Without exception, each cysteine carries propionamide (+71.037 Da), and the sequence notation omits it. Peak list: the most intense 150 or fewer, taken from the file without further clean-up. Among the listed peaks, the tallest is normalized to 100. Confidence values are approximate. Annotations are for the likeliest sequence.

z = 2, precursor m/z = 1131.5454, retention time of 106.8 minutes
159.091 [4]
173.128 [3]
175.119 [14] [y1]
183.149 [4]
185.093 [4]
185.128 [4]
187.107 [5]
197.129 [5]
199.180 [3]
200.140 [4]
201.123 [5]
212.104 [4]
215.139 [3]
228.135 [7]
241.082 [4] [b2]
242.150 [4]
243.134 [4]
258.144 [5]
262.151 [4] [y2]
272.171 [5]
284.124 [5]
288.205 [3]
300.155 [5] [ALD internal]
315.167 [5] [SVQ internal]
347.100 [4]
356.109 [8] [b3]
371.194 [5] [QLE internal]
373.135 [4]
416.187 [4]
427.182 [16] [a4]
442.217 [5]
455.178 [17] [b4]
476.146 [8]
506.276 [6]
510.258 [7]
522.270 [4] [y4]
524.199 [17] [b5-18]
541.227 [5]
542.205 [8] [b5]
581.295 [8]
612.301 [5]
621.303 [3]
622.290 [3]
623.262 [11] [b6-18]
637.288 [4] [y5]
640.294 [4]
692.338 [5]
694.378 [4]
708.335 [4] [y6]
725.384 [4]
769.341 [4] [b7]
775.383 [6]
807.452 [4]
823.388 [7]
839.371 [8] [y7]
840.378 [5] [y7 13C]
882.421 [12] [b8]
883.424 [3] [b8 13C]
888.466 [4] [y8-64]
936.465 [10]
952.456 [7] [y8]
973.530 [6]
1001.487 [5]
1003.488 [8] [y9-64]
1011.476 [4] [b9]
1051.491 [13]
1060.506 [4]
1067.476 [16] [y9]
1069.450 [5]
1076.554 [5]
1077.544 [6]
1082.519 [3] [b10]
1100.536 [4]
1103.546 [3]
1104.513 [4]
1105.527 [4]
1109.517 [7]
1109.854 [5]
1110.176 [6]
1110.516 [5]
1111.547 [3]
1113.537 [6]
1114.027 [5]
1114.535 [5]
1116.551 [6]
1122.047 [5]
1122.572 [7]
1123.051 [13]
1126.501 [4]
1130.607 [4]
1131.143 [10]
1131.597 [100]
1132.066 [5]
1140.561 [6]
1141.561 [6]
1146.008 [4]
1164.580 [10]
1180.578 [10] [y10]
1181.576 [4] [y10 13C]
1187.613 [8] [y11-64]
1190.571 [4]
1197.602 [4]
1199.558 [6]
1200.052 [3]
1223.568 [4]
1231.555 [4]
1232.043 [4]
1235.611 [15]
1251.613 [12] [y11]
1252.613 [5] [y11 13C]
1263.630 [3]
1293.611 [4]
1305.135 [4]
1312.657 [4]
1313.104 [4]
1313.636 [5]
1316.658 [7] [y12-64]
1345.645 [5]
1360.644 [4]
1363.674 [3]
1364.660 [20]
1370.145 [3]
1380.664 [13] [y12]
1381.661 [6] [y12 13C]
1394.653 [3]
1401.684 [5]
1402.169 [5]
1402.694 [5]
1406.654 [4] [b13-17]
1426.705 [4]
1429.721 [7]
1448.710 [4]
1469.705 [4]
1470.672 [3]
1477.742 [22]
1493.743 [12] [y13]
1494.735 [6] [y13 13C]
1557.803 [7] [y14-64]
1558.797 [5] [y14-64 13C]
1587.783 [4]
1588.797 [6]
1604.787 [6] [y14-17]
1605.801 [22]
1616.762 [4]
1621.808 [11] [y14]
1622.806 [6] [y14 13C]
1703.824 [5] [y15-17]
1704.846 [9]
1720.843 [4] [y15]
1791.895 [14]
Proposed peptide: (-17.03)-QEDVSVQLEALDIMADM(+15.99)LSR [0.70] or (-17.03)-QEDVSVQLEALDIM(+15.99)ADMLSR [0.30]
Protein's organism: Homo sapiens

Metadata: Taxonomy: Homo sapiens. Proteolysis was carried out with trypsin. For these measurements the instrument was Q Exactive HF and fragmentation was done by HCD.